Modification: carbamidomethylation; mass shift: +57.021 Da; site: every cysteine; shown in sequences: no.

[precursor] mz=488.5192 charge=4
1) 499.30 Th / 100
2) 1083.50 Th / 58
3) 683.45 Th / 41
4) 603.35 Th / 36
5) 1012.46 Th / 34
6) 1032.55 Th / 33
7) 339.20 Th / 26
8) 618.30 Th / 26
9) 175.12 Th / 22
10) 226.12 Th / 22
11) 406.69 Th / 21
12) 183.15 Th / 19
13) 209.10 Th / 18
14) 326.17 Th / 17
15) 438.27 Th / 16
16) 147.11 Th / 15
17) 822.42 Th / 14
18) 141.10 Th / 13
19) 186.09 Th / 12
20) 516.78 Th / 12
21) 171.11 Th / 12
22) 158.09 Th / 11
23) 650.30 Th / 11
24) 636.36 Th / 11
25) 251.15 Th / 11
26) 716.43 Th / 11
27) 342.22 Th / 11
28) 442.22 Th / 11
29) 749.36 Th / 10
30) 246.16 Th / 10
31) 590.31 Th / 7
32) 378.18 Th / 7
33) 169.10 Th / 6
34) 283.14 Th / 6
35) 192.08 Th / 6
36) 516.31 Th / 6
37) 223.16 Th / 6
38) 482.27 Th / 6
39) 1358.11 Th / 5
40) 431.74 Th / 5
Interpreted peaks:
mz,ion
175.12,y1+
499.30,y4+
636.36,y5+
822.42,y7+
1032.55,y9+
516.78,y9++
158.09,y1-NH3+
482.27,y4-NH3+
171.11,a2+
283.14,int. PAN
326.17,int. PLD
Call: TPANLTAHLPLDAHPNLR
ID confidence: very likely, 90%
PTMs: none
Theoretical neutral mass: 1950.0435 Da
Matched intensity: 34%
Bonds covered: 5 of 17
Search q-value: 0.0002
Observed mass: 1950.048 Da
Order taken from the database: T1-L9, P10-L11, D12-A13, P15-L17

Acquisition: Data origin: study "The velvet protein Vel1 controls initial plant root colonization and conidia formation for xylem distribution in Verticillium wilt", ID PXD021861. The biological source of the sample is Verticillium dahliae JR2. Digestion: trypsin. The mass spectrometer used for acquisition was Q Exactive HF. Note that fragments of known charge are reported as if singly charged.